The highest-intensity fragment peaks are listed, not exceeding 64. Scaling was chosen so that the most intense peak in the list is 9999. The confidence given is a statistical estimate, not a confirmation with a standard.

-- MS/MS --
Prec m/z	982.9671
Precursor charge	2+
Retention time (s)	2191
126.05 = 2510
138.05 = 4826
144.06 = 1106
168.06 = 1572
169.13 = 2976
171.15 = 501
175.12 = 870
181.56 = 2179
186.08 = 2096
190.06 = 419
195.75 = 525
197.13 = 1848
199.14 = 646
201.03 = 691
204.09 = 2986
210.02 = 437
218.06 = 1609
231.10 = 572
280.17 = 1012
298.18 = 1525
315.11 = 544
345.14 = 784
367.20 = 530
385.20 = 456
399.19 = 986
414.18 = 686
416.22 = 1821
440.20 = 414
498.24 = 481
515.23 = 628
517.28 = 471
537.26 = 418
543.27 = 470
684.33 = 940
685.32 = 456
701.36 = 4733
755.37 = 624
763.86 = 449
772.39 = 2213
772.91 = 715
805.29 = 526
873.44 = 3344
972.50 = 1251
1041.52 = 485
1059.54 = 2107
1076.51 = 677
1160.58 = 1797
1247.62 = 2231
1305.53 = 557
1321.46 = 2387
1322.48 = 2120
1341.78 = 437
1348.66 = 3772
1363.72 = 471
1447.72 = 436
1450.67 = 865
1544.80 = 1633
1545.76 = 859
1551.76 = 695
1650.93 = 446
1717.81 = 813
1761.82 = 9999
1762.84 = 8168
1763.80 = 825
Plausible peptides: {"GC[Carbamidomethyl]PVTSTSVTAPSTPSGR with O-linked sugar of composition HexNAc1 (+203.079 Da) (unlocalised)": 0.90}
Annotated peaks:
HexNAc fragment oxonium 138.05
HexNAc fragment oxonium 144.06
HexNAc-2H2O oxonium 168.06
internal-PV-28 169.13
y1 175.12
HexNAc-H2O oxonium 186.08
a2 190.06
internal-PV 197.13
HexNAc oxonium 204.09
b2 218.06
internal-PVT-18 280.17
internal-PVT 298.18
b3 315.11
y4-17 399.19
b4 414.18
y4 416.22
b5 515.23
y5 517.28
y7-17 684.33
y7 701.36
y8-17 755.37
y8 772.39
y16^2+ 772.91
y9 873.44
y10 972.50
y11-18 1041.52
y11 1059.54
y12 1160.58
y13 1247.62
y14 1348.66
y15 1447.72
y16 1544.80
Y0 1761.82

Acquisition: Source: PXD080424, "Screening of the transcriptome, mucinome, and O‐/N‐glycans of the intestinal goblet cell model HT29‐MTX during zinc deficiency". The sample material stems from Homo sapiens. The proteins underwent trypsin digestion. The spectra come from Orbitrap Eclipse, and fragmentation was by HCD.